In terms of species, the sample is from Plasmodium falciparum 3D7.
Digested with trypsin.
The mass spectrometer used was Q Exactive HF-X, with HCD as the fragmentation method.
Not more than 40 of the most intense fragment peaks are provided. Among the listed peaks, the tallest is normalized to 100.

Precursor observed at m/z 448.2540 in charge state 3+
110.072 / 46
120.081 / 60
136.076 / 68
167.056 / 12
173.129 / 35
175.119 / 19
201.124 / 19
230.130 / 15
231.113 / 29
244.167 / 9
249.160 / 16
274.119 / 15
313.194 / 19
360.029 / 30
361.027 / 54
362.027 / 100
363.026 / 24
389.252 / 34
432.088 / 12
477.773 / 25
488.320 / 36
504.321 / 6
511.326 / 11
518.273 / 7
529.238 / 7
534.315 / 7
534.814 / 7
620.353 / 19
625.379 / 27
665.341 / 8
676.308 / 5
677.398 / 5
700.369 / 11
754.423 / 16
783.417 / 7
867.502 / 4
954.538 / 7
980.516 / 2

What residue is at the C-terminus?
R, arginine.

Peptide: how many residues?
11 residues long.

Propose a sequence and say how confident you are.
QFLSLEHVTIR
Confidence: secure, 99%
Other contenders: none found

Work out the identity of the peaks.
120.081 imm F; 110.072 imm H; 488.320 y_4; 389.252 y_3; 625.379 y_5; 477.773 y_8(2+); 313.194 y_5(2+); 175.119 y_1; 754.423 y_6; 700.369 b_6-18; 954.538 y_8; 534.315 y_9(2+); 534.814 y_9(2+) isotope; 867.502 y_7

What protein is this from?
Small nuclear ribonucleoprotein Sm D1 (PF3D7_1125500, Q8IIA8), residues 61 to 71.

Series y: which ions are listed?
y1, y3, y4, y5, y6, y7, y8 and y9.

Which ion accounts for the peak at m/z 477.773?
The ion y_8(2+) accounts for m/z 477.773: the last 8 residues (SLEHVTIR), charge 2+.

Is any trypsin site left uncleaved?
None were missed.